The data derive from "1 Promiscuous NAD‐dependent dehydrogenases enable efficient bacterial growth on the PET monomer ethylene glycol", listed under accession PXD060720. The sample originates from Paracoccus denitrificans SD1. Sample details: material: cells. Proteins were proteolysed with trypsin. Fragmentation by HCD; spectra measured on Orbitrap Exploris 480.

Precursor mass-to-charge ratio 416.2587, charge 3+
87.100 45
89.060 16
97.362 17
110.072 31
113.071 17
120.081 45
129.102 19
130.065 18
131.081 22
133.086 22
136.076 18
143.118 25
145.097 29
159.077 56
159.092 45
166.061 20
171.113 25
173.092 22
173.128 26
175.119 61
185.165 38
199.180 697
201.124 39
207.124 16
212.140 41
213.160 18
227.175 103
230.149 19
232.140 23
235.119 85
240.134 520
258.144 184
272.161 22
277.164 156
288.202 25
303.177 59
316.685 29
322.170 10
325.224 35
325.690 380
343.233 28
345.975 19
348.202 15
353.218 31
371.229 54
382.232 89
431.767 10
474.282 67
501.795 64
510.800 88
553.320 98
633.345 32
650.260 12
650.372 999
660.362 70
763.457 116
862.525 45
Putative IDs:
#1 LIGTVLPHLAGR | confident
Mass error: -1.2 ppm
Bond coverage: 8 of 11
From protein: Glyceraldehyde-3-phosphate dehydrogenase, type I (Pden_1060, A1B0X5)
Assigned peaks:
87.100 45 ?
89.060 16 ?
97.362 17 ?
110.072 31 immonium H
113.071 17 ?
120.081 45 ?
129.102 19 ?
130.065 18 ?
131.081 22 GT-CO internal
133.086 22 ?
136.076 18 ?
143.118 25 IG-CO internal
145.097 29 ?
159.077 56 GT internal
159.092 45 ?
166.061 20 ?
171.113 25 IG internal
173.092 22 ?
173.128 26 TV-CO internal
175.119 61 y1
185.165 38 VL-CO internal
199.180 697 a2
201.124 39 TV internal
207.124 16 PH-CO internal
212.140 41 ?
213.160 18 VL internal
227.175 103 b2
230.149 19 ?
232.140 23 y2
235.119 85 PH internal
240.134 520 GTV-H2O internal
258.144 184 GTV internal
272.161 22 IGT internal
277.164 156 y5++
288.202 25 ?
303.177 59 y3
316.685 29 ?
322.170 10 ?
325.224 35 ?
325.690 380 y6++
343.233 28 ?
345.975 19 ?
348.202 15 LPH internal
353.218 31 ?
371.229 54 IGTV internal
382.232 89 y7++
431.767 10 y8++
474.282 67 ?
501.795 64 y10-H2O++
510.800 88 y10++
553.320 98 y5
633.345 32 y6-NH3
650.260 12 ?
650.372 999 y6
660.362 70 ?
763.457 116 y7
862.525 45 y8